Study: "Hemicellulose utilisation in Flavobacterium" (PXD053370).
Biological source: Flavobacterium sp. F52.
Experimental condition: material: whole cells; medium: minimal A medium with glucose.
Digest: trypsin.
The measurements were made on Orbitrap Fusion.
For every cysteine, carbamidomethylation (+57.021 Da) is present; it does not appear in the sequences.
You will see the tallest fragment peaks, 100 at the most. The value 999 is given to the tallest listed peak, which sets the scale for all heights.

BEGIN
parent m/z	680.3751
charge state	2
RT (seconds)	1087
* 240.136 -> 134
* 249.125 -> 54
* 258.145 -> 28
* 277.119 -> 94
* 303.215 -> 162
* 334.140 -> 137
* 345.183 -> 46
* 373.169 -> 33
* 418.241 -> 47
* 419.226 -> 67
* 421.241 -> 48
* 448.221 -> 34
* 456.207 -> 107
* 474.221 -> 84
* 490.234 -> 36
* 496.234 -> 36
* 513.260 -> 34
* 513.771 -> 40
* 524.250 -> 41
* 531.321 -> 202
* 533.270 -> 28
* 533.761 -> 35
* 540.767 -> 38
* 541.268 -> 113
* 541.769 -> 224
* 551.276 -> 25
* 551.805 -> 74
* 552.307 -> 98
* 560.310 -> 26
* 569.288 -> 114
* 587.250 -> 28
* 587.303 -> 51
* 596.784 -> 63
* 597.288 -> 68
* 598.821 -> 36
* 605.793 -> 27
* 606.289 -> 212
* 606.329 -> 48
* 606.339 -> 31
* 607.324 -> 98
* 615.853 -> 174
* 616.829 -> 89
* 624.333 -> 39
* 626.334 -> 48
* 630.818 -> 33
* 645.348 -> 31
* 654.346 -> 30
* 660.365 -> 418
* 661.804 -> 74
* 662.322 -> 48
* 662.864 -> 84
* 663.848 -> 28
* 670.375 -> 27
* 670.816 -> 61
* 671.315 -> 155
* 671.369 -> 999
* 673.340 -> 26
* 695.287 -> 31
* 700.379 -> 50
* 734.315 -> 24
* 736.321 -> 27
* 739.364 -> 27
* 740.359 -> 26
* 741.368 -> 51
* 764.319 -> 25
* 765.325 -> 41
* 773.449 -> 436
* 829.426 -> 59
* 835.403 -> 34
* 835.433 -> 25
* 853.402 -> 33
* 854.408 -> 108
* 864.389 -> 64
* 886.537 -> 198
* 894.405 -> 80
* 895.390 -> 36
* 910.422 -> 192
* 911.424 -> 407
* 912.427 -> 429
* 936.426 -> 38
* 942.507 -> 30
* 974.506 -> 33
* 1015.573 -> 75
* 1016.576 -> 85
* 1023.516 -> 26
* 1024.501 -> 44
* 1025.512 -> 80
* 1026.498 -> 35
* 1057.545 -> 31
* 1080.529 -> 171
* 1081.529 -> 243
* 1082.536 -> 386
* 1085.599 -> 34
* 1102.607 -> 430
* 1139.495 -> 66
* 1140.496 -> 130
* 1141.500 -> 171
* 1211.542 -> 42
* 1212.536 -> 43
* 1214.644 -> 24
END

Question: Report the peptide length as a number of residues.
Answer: Length: 11 residues.

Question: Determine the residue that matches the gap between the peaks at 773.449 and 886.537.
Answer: It works out to 113.088, which fits leucine or isoleucine (L/I) (residue mass 113.084).

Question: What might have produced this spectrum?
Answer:
1. EKSELLEIDRK [99%]

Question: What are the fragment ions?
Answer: 240.136 -> b2-H2O, 258.145 -> b2, 303.215 -> y2, 418.241 -> y3, 456.207 -> b4-H2O, 474.221 -> b4, 531.321 -> y4, 551.805 -> y9++, 552.307 -> y9++ 13C, 569.288 -> b5-H2O, 587.303 -> b5, 607.324 -> b10++, 615.853 -> y10++, 660.365 -> y5, 671.369 -> prec-H2O++, 700.379 -> b6, 773.449 -> y6, 829.426 -> b7, 886.537 -> y7, 942.507 -> b8, 1015.573 -> y8, 1016.576 -> y8 13C, 1057.545 -> b9, 1102.607 -> y9

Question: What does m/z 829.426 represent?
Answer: You are looking at b7 at m/z 829.426, which corresponds to the first 7 residues (EKSELLE), charge 1+.